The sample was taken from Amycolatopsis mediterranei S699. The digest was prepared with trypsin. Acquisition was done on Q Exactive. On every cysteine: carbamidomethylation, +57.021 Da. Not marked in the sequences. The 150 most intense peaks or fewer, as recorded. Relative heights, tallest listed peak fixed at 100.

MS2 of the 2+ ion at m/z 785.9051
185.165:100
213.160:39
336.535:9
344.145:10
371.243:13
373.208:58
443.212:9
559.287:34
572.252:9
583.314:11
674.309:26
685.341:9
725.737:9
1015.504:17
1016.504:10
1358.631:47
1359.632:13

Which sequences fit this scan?
LVDDLDLLDWPEK 99%

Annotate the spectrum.
ion	m/z
y3 +PEK	373.208
y4 +W	559.287
y5 +D	674.309
y8 +DLL	1015.504
y11 +DDL	1358.631
b2 +LV	213.160
b4 +DD	443.212
a2	185.165
DDL internal	344.145
y8 isotope	1016.504
y11 isotope	1359.632

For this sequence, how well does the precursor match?
Theoretical m/z 785.9036; mass error +1.9 ppm.

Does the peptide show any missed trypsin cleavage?
The peptide contains none.